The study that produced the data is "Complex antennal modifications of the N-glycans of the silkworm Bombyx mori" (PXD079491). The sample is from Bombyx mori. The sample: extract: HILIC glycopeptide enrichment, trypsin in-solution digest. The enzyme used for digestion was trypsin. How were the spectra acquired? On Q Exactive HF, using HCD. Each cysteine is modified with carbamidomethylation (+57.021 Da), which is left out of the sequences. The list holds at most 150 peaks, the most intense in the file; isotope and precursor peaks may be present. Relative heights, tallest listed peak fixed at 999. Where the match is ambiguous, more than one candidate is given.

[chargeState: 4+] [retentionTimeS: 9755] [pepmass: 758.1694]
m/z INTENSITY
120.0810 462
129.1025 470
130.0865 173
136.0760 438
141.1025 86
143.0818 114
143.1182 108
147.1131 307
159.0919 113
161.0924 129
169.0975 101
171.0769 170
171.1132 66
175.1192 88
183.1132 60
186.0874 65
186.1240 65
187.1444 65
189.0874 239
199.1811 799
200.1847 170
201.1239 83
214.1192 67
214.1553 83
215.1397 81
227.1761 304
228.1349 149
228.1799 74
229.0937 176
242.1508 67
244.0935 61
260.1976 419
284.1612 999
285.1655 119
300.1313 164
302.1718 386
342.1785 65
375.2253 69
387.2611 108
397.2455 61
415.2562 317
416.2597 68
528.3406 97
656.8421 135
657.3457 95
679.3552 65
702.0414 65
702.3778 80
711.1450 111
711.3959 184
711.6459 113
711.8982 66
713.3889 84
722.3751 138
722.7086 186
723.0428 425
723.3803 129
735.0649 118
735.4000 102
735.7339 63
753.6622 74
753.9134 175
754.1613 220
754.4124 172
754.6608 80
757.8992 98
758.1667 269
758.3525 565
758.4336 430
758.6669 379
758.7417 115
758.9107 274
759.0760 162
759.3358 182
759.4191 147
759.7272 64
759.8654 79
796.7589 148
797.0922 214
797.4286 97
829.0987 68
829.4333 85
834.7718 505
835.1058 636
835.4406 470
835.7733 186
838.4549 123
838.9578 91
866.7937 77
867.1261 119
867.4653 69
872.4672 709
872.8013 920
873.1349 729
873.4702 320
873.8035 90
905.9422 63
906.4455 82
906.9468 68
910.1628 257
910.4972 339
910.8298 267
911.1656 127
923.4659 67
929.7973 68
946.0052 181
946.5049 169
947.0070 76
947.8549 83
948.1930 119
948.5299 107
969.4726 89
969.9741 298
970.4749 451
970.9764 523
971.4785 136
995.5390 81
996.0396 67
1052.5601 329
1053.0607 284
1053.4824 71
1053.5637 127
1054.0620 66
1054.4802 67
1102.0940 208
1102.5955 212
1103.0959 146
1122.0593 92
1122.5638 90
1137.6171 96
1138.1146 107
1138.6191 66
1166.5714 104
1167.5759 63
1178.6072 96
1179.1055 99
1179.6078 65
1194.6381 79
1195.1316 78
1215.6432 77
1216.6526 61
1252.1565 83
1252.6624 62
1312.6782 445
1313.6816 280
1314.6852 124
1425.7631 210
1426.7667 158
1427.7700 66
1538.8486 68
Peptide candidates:
- STLILNNAVNVSQHILPTEERPLDDLK	99%
Elemental formula: C132H221N37O44; Monoisotopic mass: 3028.6193 Da; Error: +9.6 ppm; Share of listed intensity explained: 69%; Bonds covered: 17 of 26; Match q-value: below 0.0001; Observed mass: 3028.648 Da; Order not fixed by the main ion series: S1-T2, S12-Q13, P17-D24
Fragment assignments:
147.1131	y1
260.1976	y2
375.2253	y3
1312.6782	y11
656.8421	y11^2+
1425.7631	y12
713.3889	y12^2+
1538.8486	y13
838.4549	y14^2+
946.0052	y16^2+
995.5390	y17^2+
1052.5601	y18^2+
702.0414	y18^3+
1102.0940	y19^2+
735.0649	y19^3+
1137.6171	y20^2+
1194.6381	y21^2+
796.7589	y21^3+
834.7718	y22^3+
872.4672	y23^3+
910.1628	y24^3+
947.8549	y25^3+
711.1450	y25^4+
189.0874	b2
302.1718	b3
415.2562	b4
528.3406	b5
129.1025	y1-H2O
130.0865	y1-NH3
171.0769	b2-H2O
284.1612	b3-H2O
397.2455	b4-H2O
161.0924	a2
387.2611	a4
753.6622	prec-H2O^4+
753.9134	prec-NH3^4+
758.1667	prec^4+
143.1182	int. AV-CO
171.1132	int. AV
186.0874	int. NA
186.1240	int. VN-CO
187.1444	int. TL-CO
199.1811	int. LI-CO
214.1192	int. VN
215.1397	int. TL
227.1761	int. LI
228.1349	int. LN
229.0937	int. NN
300.1313	int. NNA
342.1785	int. LNN
200.1847	int. LI-CO 13C
228.1799	int. LI 13C
285.1655	b3-H2O 13C
416.2597	b4 13C
657.3457	y11^2+ 13C
702.3778	y18^3+ 13C
711.3959	y25^4+ 13C
711.6459	y25^4+ 13C2
711.8982	y25^4+ 13C3
735.4000	y19^3+ 13C
735.7339	y19^3+ 13C2
754.1613	prec-NH3^4+ 13C
754.4124	prec-NH3^4+ 13C2
754.6608	prec-NH3^4+ 13C3
797.0922	y21^3+ 13C
797.4286	y21^3+ 13C2
835.1058	y22^3+ 13C
835.4406	y22^3+ 13C2
835.7733	y22^3+ 13C3
838.9578	y14^2+ 13C
872.8013	y23^3+ 13C
873.1349	y23^3+ 13C2
873.4702	y23^3+ 13C3
910.4972	y24^3+ 13C
910.8298	y24^3+ 13C2
911.1656	y24^3+ 13C3
946.5049	y16^2+ 13C
947.0070	y16^2+ 13C2
948.1930	y25^3+ 13C
948.5299	y25^3+ 13C2
996.0396	y17^2+ 13C
1053.0607	y18^2+ 13C
1053.5637	y18^2+ 13C2
1054.0620	y18^2+ 13C3
1102.5955	y19^2+ 13C
1103.0959	y19^2+ 13C2
1138.1146	y20^2+ 13C
1138.6191	y20^2+ 13C2
1195.1316	y21^2+ 13C
1313.6816	y11 13C
1314.6852	y11 13C2
1426.7667	y12 13C
1427.7700	y12 13C2